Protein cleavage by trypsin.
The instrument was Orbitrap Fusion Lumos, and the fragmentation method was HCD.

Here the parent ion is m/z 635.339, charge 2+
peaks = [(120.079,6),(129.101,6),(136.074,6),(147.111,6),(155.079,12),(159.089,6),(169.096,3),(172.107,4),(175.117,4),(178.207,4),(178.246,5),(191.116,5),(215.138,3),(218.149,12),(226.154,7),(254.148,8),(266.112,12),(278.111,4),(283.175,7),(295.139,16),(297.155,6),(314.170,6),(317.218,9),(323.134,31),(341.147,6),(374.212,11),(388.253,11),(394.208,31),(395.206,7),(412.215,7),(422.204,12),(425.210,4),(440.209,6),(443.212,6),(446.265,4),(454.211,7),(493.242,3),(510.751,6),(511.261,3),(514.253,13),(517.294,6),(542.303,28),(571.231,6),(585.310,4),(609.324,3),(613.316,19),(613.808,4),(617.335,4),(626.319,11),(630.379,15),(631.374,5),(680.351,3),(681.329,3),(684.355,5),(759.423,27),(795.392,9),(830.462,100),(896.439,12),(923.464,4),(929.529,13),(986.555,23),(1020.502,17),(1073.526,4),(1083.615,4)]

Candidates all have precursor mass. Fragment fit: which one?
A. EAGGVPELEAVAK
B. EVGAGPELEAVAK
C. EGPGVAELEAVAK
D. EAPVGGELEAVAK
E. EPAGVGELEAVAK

The peptide is EGPGVAELEAVAK (C). b and y ions with a match: 7 for A, 7 for B, 14 for C, 7 for D and 7 for E.

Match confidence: very high, 99%
Fragment ions: y1-H2O (129.10), y1 (147.11), internal GP (155.08), y2 (218.15), internal PGV (254.15), b3-H2O (266.11), internal AEL (314.17), y3 (317.22), b4-H2O (323.13), b4 (341.15), y4 (388.25), a5 (412.22), b5-H2O (422.20), b5 (440.21), internal AELE (443.21), b6-H2O (493.24), y5 (517.29), y11++ (542.30), y6 (630.38), y7 (759.42), y8 (830.46), y9 (929.53), y10 (986.56), y11 (1083.62)